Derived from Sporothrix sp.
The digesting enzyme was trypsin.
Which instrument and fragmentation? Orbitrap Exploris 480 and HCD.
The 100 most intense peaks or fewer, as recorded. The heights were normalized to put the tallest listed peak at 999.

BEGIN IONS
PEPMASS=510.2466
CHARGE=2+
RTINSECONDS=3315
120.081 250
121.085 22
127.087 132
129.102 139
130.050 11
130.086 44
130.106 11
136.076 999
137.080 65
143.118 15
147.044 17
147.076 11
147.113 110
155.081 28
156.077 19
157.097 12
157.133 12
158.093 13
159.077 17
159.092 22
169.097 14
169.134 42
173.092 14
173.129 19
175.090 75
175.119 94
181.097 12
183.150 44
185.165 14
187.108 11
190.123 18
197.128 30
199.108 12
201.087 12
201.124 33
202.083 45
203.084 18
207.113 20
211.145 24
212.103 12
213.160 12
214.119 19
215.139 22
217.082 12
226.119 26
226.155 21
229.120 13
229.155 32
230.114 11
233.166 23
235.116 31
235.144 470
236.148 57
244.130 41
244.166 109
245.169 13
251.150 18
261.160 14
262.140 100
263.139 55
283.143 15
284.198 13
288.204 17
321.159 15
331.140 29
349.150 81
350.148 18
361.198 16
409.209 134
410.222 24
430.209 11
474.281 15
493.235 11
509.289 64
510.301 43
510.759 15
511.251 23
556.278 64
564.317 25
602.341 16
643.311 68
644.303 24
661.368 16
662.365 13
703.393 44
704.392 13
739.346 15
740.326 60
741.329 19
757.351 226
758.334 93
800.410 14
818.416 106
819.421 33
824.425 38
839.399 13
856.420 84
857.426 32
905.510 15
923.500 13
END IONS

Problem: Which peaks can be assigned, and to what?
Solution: 147.113 -> y1 | 262.140 -> y2 | 409.209 -> y3 | 556.278 -> y4 | 643.311 -> y5 | 757.351 -> y6 | 856.420 -> y7 | 263.139 -> b2 | 129.102 -> y1-H2O | 130.086 -> y1-NH3 | 244.130 -> y2-H2O | 739.346 -> y6-H2O | 839.399 -> y7-NH3 | 235.144 -> a2 | 202.083 -> internal-NS | 214.119 -> internal-VN | 331.140 -> internal-NSF-H2O | 349.150 -> internal-NSF | 120.081 -> immonium F | 136.076 -> immonium Y | 121.085 -> immonium F M+1 | 130.106 -> y1-H2O M+1 | 137.080 -> immonium Y M+1 | 236.148 -> a2 M+1 | 857.426 -> y7 M+1

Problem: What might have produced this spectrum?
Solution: YVNSFFDK
Certainty: 99%
Further peaks fit a co-eluting peptide: AMDTQLWR [z=2] - 175.119 -> y1 | 203.084 -> b2 | 361.198 -> y2 | 474.281 -> y3 | 602.341 -> y4 | 703.393 -> y5 | 818.416 -> y6